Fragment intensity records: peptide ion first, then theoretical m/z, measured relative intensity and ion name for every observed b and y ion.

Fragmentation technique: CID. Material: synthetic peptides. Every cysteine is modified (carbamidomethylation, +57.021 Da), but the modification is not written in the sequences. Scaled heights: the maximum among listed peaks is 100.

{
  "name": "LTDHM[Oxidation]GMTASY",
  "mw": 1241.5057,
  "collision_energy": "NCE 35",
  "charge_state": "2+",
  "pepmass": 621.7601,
  "peak_mz": [531.223, 974.407, 269.113, 802.322, 903.370, 1061.439, 487.707, 441.198, 340.150, 182.081, 1028.381, 776.295, 452.189, 467.225, 572.238, 565.218, 614.260, 671.282, 913.354, 215.139, 514.694, 330.166, 457.181],
  "rel_int": [100.0, 89.0, 56.0, 40.0, 27.0, 21.0, 17.0, 16.0, 9.0, 8.0, 8.0, 6.0, 5.0, 5.0, 5.0, 4.0, 4.0, 3.0, 3.0, 2.0, 2.0, 1.0, 1.0],
  "annotation": ["b10²⁺", "b9", "y2", "b7", "b8", "b10", "b9²⁺", "y4", "y3", "y1", "y9", "y7", "b8²⁺", "b4", "y5", "y10²⁺", "b5", "b6", "y8", "b2", "y9²⁺", "b3", "y8²⁺"]
}

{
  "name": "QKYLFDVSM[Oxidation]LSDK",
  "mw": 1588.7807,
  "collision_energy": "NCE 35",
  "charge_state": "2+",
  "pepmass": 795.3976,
  "peak_mz": [731.368, 1057.487, 910.419, 1333.634, 696.323, 1170.571, 664.831, 722.345, 420.224, 462.256, 609.291],
  "rel_int": [100.0, 87.5, 75.0, 62.5, 50.0, 37.5, 25.0, 25.0, 12.5, 12.5, 12.5],
  "annotation": ["y12²⁺", "y9", "y8", "y11", "y6", "y10", "b11²⁺", "b12²⁺", "b3", "y4", "y5"]
}

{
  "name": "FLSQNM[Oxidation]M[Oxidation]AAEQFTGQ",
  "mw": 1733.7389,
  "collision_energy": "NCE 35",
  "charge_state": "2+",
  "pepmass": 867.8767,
  "peak_mz": [1026.438, 1155.481, 709.315, 1283.539, 1430.608, 580.273, 780.352, 452.214, 955.401, 737.329, 851.389, 1531.656, 1474.594, 305.146, 998.425, 1259.503, 261.160, 884.364, 1145.460, 1588.677, 476.250, 1387.562, 590.293],
  "rel_int": [100.0, 100.0, 77.2, 77.2, 63.6, 50.0, 45.4, 40.9, 40.9, 31.8, 31.8, 27.3, 22.7, 18.2, 18.2, 18.2, 13.6, 13.6, 13.6, 13.6, 9.1, 9.1, 4.5],
  "annotation": ["b9", "b10", "y6", "b11", "b12", "y5", "y7", "y4", "b8", "b6", "y8", "b13", "y13", "y3", "y9", "y11", "b2", "b7", "y10", "b14", "b4", "y12", "b5"]
}

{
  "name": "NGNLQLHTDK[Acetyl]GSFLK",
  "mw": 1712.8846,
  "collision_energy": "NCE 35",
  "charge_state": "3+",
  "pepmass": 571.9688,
  "peak_mz": [714.896, 594.325, 771.917, 658.354, 800.428, 537.783, 399.199, 551.319, 494.297, 286.115, 721.424, 469.253, 527.257, 640.341, 172.072, 497.241, 727.855, 784.397, 937.499, 260.197, 361.216, 610.805, 654.321, 777.400, 836.451, 276.163, 389.204, 407.265, 582.294],
  "rel_int": [100.0, 57.0, 52.0, 51.0, 33.0, 27.0, 22.0, 20.0, 16.0, 12.0, 7.0, 6.0, 5.0, 5.0, 4.0, 4.0, 3.0, 3.0, 3.0, 2.0, 2.0, 2.0, 2.0, 2.0, 2.0, 1.0, 1.0, 1.0, 1.0],
  "annotation": ["y12²⁺", "y10²⁺", "y13²⁺", "y11²⁺", "y14²⁺", "y9²⁺", "b4", "y5", "y4", "b3", "y6", "y8²⁺", "b5", "b6", "b2", "b9²⁺", "b13²⁺", "b14²⁺", "y8", "y2", "y6²⁺", "b11²⁺", "b12²⁺", "b7", "y7", "y5²⁺", "b7²⁺", "y3", "b10²⁺"]
}

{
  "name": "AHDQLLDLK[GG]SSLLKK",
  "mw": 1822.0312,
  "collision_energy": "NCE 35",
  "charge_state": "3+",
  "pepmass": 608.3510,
  "peak_mz": [807.975, 515.835, 675.440, 793.384, 573.348, 750.461, 209.103, 565.273, 588.408, 678.357, 774.923, 906.468, 459.293, 686.432, 629.890, 838.970, 917.578, 324.130, 452.189, 275.208, 388.292, 501.376, 574.807, 661.839, 1145.689, 718.381, 1030.662, 618.323, 876.504, 1258.773, 453.738],
  "rel_int": [100.0, 59.0, 32.0, 26.0, 22.0, 22.0, 20.0, 17.0, 16.0, 13.0, 12.0, 12.0, 11.0, 11.0, 10.0, 10.0, 8.0, 6.0, 5.0, 4.0, 4.0, 4.0, 4.0, 4.0, 4.0, 3.0, 3.0, 2.0, 2.0, 2.0, 1.0],
  "annotation": ["y13²⁺", "y8²⁺", "y6", "b7", "y9²⁺", "y12²⁺", "b2", "b5", "y5", "b6", "b13²⁺", "b8", "y7²⁺", "y11²⁺", "y10²⁺", "b14²⁺", "y7", "b3", "b4", "y2", "y3", "y4", "b9²⁺", "b11²⁺", "y9", "b12²⁺", "y8", "b10²⁺", "y14²⁺", "y10", "b8²⁺"]
}

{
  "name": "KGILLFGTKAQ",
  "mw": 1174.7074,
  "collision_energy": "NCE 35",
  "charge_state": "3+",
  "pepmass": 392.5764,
  "peak_mz": [525.376, 504.278, 326.177, 412.292, 515.326, 336.726, 252.642, 672.444, 263.192, 447.256, 365.237, 651.346, 346.208, 147.076, 224.132, 382.719, 524.313, 415.760, 479.808],
  "rel_int": [100.0, 48.0, 39.0, 33.0, 29.0, 21.0, 13.0, 12.0, 9.0, 9.0, 8.0, 8.0, 4.0, 3.0, 2.0, 2.0, 2.0, 1.0, 1.0],
  "annotation": ["b5", "y5", "y6²⁺", "b4", "b10²⁺", "b6²⁺", "y5²⁺", "b6", "b5²⁺", "y4", "b7²⁺", "y6", "y3", "y1", "y4²⁺", "y7²⁺", "y10²⁺", "b8²⁺", "b9²⁺"]
}

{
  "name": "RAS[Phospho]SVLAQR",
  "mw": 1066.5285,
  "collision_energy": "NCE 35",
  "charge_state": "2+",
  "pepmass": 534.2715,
  "peak_mz": [673.399, 228.146, 487.299, 374.215, 840.398, 694.328, 765.365, 581.244, 175.119, 893.424, 303.178, 586.367, 456.221, 482.176, 447.216, 395.144, 911.435, 347.668, 383.186, 420.702, 244.153],
  "rel_int": [100.0, 62.0, 62.0, 48.0, 47.0, 36.0, 25.0, 23.0, 22.0, 22.0, 19.0, 16.0, 15.0, 12.0, 11.0, 4.0, 4.0, 3.0, 3.0, 3.0, 2.0],
  "annotation": ["y6", "b2", "y4", "y3", "y7", "b6", "b7", "b5", "y1", "b8", "y2", "y5", "y8²⁺", "b4", "b8²⁺", "b3", "y8", "b6²⁺", "b7²⁺", "y7²⁺", "y4²⁺"]
}

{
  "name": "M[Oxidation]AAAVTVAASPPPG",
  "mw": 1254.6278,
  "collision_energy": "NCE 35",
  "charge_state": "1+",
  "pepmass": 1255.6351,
  "peak_mz": [889.445, 731.376, 802.413, 660.339, 986.498, 367.198, 596.304, 460.222, 561.270, 1083.550, 796.420],
  "rel_int": [100.0, 10.4, 10.4, 7.5, 7.5, 4.5, 4.5, 3.0, 3.0, 3.0, 1.5],
  "annotation": ["b10", "b8", "b9", "b7", "b11", "y4", "y7", "b5", "b6", "b12", "y9"]
}

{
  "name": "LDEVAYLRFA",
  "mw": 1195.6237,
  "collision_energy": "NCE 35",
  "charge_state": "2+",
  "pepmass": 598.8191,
  "peak_mz": [740.409, 669.372, 960.515, 506.309, 393.224, 554.295, 457.229, 528.266, 691.330, 480.761, 804.414, 237.123, 839.477, 358.161, 229.118, 968.520, 484.764, 542.277, 370.708, 1083.547],
  "rel_int": [100.0, 87.0, 69.0, 52.0, 47.0, 32.0, 31.0, 31.0, 25.0, 24.0, 24.0, 23.0, 23.0, 19.0, 15.0, 13.0, 7.0, 6.0, 4.0, 3.0],
  "annotation": ["y6", "y5", "b8", "y4", "y3", "b9²⁺", "b4", "b5", "b6", "b8²⁺", "b7", "y2", "y7", "b3", "b2", "y8", "y8²⁺", "y9²⁺", "y6²⁺", "y9"]
}